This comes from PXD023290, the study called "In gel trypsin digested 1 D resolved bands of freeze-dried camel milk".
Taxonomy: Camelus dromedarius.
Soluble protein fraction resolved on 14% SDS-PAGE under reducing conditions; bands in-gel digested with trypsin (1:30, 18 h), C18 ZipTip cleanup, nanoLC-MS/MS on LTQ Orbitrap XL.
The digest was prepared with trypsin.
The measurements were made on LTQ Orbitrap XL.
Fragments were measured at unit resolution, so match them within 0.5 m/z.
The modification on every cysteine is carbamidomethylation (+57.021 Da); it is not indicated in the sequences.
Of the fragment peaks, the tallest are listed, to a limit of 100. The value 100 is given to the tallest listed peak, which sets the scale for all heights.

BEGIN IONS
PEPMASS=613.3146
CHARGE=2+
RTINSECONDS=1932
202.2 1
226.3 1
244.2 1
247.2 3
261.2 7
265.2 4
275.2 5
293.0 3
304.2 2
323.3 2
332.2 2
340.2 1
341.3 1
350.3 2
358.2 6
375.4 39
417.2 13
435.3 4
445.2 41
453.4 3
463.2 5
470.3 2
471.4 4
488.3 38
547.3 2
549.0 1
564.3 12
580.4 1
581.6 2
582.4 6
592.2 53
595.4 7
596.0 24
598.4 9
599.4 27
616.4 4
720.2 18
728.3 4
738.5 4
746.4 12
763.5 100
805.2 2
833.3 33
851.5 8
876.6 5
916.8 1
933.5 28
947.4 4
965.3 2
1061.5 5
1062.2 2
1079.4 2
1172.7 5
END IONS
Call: EYGLFQINNK
Assignment confidence: firm
Modified residues: none; Molecular formula: C56H84N14O17; Error: +0.6 ppm; Explained intensity: 65%; Bonds covered: 7 of 9; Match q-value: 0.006; Order not fixed by the main ion series: E1-Y2, N9-K10
Annotated peaks: 763.5 y6, 445.2 b4-H2O, 375.4 y3, 488.3 y4, 933.5 y8, 599.4 y5-NH3, 746.4 y6-NH3, 598.4 y5-H2O, 851.5 b7, 261.2 y2, 582.4 a5, 358.2 y3-NH3, 463.2 b4, 275.2 b2-H2O, 876.6 y7, 1061.5 b9-H2O, 471.4 y4-NH3, 616.4 y5, 435.3 a4, 738.5 b6, 265.2 a2, 947.4 b8-H2O, 350.3 b3, 332.2 b3-H2O, 470.3 y4-H2O